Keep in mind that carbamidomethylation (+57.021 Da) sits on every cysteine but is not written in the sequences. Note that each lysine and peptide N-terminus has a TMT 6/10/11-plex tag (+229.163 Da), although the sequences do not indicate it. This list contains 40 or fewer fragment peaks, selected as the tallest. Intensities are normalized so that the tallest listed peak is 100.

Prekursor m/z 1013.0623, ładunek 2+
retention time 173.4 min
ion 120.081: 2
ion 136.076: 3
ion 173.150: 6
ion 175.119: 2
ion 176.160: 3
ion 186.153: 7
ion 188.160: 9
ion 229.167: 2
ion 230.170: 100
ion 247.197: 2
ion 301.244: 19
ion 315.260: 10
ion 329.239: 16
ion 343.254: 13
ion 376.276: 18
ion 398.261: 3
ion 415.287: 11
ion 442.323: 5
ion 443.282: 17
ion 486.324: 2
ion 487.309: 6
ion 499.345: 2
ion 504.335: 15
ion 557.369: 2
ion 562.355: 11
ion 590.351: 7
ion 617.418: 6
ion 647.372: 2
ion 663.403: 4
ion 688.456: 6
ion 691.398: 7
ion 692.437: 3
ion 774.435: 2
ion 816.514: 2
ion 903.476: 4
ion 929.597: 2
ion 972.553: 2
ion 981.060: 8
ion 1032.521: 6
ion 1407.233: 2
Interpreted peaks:
m/z 376.276: y1
m/z 504.335: y2
m/z 617.418: y3
m/z 688.456: y4
m/z 816.514: y5
m/z 929.597: y6
m/z 329.239: b1
m/z 443.282: b2
m/z 590.351: b3
m/z 691.398: b4
m/z 486.324: y2-H2O
m/z 487.309: y2-NH3
m/z 774.435: b5-CH4SO
m/z 903.476: b6-CH4SO
m/z 1032.521: b7-CH4SO
m/z 301.244: a1
m/z 415.287: a2
m/z 562.355: a3
m/z 663.403: a4
m/z 981.060: precursor-CH4SO 2+
m/z 120.081: immonium F
m/z 230.170: cleaved tag
Interpretation: VNFTM[Oxidation]EELQAIQK
Posterior probability: 0.99
Elemental formula: C84[13C]8H151N19[15N]2O27S | Calculated mass: 2024.1018 Da | Mass error: +4.1 ppm | Share of listed intensity explained: 78% | Bond coverage: 10 of 12 | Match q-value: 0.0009 | Neutral mass: 2024.110 Da

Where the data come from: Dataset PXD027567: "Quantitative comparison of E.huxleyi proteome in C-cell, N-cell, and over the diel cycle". Sample organism: Emiliania huxleyi. Cleavage enzyme: trypsin. Instrument: Q Exactive HF; fragmentation: HCD.